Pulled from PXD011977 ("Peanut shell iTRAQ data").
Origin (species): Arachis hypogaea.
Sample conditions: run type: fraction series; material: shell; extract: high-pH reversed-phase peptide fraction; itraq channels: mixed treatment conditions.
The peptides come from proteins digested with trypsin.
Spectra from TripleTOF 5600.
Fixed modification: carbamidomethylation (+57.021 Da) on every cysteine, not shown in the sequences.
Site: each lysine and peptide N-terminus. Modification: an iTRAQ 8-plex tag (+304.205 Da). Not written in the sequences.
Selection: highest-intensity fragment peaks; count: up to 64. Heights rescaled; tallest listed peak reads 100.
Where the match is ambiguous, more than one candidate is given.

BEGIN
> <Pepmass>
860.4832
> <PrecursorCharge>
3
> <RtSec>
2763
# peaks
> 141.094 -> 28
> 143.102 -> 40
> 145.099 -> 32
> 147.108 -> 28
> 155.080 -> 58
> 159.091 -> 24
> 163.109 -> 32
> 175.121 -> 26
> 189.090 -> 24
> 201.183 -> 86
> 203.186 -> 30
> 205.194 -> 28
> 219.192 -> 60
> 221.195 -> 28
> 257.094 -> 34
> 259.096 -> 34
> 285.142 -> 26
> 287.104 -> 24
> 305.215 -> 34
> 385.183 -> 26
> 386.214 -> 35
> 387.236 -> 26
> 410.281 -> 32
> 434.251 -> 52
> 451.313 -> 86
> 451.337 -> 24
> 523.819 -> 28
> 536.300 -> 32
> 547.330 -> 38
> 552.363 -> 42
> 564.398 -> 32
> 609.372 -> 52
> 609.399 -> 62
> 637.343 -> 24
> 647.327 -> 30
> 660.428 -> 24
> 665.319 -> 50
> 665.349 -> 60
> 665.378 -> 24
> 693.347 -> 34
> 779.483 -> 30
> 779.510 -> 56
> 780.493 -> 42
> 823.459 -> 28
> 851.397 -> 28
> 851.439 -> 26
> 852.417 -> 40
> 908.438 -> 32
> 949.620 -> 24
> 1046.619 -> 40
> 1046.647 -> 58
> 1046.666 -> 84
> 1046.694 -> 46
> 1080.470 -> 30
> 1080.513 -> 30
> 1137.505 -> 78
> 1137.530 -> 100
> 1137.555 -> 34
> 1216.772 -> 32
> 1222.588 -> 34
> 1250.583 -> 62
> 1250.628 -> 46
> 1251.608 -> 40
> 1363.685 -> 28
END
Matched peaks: 451.313 y1, 552.363 y2, 609.399 y3, 779.483 y5, 1046.647 y8, 523.819 y8++, 1216.772 y10, 536.300 b3, 665.349 b4, 908.438 b6, 1080.470 b8, 1137.505 b9, 1250.583 b10, 1363.685 b11, 647.327 b4-H2O, 637.343 a4, 1222.588 a10, 159.091 imm. W
Candidate peptides:
* GSSEWGGDGLIGLPGLGLGTK, 0.99
Elemental formula: C101[13C]14H187N29[15N]2O35 | Monoisotopic mass: 2578.4216 Da | Precursor mass error: +2.4 ppm | Matched intensity: 30% | Backbone bonds with an ion: 12 of 20 | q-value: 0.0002